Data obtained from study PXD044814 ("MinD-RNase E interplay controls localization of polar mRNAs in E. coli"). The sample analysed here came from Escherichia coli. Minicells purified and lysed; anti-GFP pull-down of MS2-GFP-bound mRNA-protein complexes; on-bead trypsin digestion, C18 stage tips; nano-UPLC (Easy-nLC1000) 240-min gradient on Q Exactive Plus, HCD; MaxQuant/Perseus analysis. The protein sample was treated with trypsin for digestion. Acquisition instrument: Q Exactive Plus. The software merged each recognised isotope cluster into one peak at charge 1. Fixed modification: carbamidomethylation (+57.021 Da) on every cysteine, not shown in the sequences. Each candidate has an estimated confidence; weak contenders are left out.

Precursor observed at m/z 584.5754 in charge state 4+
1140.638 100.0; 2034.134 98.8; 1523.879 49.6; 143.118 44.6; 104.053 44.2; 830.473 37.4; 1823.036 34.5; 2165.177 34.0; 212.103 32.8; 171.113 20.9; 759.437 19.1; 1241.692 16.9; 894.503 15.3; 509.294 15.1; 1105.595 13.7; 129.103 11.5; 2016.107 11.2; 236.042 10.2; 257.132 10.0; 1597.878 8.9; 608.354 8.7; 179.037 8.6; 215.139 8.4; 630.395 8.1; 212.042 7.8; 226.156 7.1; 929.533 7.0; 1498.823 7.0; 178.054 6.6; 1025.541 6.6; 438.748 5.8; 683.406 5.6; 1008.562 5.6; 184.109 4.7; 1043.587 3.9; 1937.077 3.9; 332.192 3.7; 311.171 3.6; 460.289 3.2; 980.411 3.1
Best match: GLMPNPKVGTVTPNVAEAVKNAK, 0.99
Calculated monoisotopic mass: 2334.2730 Da
Mass error: -0.2 ppm
Cleavages seen: 15 of 22
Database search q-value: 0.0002
Precursor neutral mass: 2334.272 Da
Order taken from the database: G1-L2, P6-K7, G9-V11, A18-V19, N21-K23
Explained peaks:
imm(M): 104.05
y(1)-H2O: 129.10
a(2): 143.12
b(2): 171.11
internal PN-CO: 184.11
internal PN: 212.10
internal PK: 226.16
internal PNV: 311.17
y(3): 332.19
b(9)-H2O(2+): 438.75
y(4): 460.29
y(18)(3+): 608.35
y(6): 630.40
y(7): 759.44
y(8): 830.47
y(9): 929.53
y(20)-H2O(2+): 1008.56
y(10): 1043.59
y(11): 1140.64
y(12): 1241.69
y(15): 1498.82
y(16): 1597.88
y(18): 1823.04
y(19): 1937.08
y(20)-H2O: 2016.11
y(20): 2034.13
y(21): 2165.18